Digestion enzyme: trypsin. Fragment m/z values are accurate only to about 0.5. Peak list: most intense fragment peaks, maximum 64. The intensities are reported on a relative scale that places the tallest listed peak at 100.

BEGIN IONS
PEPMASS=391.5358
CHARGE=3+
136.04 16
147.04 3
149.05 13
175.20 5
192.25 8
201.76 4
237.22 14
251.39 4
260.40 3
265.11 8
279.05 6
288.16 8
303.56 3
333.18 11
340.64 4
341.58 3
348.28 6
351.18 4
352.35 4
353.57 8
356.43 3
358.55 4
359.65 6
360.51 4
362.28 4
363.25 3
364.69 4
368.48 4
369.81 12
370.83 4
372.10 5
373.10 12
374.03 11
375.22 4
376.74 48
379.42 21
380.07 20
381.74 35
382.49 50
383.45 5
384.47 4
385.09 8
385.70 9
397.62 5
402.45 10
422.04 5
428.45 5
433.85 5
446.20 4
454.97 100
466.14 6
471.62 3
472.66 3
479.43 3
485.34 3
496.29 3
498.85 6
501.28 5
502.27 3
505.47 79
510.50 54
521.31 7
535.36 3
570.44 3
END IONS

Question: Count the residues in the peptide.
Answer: The peptide has 9 residues.

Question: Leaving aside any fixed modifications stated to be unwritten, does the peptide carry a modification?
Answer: Modifications to report: none.

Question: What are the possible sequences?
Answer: YTDEYVVRK
Chance of being right: 99%

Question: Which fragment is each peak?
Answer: 136.04 = Imm-Y, 147.04 = y1, 237.22 = a2, 265.11 = b2, 333.18 = y5++, 380.07 = b3, 385.70 = precursor-H2O+++, 402.45 = y3, 454.97 = y7++, 501.28 = y4, 505.47 = y8++